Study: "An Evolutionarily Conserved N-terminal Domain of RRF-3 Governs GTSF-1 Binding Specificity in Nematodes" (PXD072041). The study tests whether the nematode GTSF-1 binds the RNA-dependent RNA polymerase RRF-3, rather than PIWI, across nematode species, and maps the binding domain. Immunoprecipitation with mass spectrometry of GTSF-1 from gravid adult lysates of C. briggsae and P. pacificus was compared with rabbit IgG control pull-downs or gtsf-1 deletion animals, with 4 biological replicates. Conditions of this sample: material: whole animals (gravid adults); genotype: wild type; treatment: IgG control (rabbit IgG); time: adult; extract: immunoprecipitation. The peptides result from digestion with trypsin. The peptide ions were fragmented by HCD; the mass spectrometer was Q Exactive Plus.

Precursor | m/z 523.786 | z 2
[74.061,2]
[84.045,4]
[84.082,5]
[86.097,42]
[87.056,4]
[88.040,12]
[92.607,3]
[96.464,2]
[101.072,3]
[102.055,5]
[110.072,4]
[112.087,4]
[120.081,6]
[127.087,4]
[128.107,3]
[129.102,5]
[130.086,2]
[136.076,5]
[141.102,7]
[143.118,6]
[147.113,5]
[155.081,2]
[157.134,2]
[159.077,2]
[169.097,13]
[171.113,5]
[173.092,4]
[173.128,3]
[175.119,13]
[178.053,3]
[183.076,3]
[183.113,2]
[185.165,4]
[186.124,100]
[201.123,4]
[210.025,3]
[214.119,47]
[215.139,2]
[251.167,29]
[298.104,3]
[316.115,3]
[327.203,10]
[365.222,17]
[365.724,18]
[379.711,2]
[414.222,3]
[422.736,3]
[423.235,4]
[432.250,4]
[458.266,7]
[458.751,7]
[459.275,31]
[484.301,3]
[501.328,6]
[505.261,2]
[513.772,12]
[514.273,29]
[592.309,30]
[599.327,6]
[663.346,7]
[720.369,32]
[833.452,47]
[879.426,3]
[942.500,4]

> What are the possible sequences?
NVLGAPGSGFK
Probability: 99%
Close rivals: none in contention

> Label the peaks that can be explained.
- 186.124: a2
- 833.452: y9
- 214.119: b2
- 86.097: imm(L/I)
- 720.369: y8
- 592.309: y6
- 169.097: internal AP
- 327.203: b3
- 141.102: internal AP-CO
- 663.346: y7
- 120.081: imm(F)
- 143.118: internal LG-CO
- 84.082: imm(K-NH3)
- 147.113: y1
- 129.102: y1-H2O
- 171.113: internal LG
- 87.056: a1
- 127.087: internal PG-CO
- 155.081: internal PG
- 130.086: y1-NH3